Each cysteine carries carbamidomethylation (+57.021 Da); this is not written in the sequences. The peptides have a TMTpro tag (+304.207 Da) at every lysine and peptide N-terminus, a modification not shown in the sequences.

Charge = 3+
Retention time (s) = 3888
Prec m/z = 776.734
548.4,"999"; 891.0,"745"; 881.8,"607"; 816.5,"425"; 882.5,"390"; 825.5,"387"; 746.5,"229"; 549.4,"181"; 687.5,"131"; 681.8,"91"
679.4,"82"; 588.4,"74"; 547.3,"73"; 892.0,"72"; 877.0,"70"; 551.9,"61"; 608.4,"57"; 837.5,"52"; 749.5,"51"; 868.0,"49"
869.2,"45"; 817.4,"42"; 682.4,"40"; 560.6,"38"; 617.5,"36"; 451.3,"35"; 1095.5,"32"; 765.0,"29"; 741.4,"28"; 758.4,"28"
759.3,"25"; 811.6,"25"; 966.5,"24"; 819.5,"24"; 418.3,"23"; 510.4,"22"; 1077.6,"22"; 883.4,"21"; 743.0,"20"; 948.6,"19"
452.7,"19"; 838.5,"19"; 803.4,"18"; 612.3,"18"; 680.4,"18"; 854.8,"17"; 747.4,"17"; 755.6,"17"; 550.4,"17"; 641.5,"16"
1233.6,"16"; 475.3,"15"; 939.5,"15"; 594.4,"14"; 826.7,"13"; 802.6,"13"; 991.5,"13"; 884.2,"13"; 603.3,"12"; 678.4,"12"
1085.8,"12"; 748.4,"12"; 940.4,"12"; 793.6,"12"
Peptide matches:
1. LMHM[Oxidation]ADTIEEGTMPK [70%]
2. LM[Oxidation]HMADTIEEGTMPK [30%]
Positional isomers that this scan does not fully resolve.
Source protein: Guanine nucleotide-binding protein G(t) subunit alpha-1 (GNAT1, P11488)
Location: 103-117
Peak annotations for the first candidate: 548.4 is y2, 816.5 is b12-H2O++, 825.5 is b12++, 746.5 is b10++, 681.8 is b9++, 679.4 is y3, 551.9 is b7-H2O++, 608.4 is b8-H2O++, 837.5 is y5, 617.5 is b8++, 451.3 is y1, 1095.5 is y7, 966.5 is y6, 819.5 is y5-H2O, 418.3 is b1, 510.4 is b6++, 838.5 is y5 iso1, 680.4 is y3 iso1

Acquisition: The biological source of the sample is Homo sapiens. Experimental condition: material: retina (macular punch inferior to fovea); mixed in multiplex: post-mortem interval 12 h and 18 h, 7 donors; fraction: high pH fraction 26% acetonitrile. Protease for the digest: trypsin. Run on Orbitrap Eclipse, fragmented with CID. Expect fragment mass errors of up to 0.5 m/z.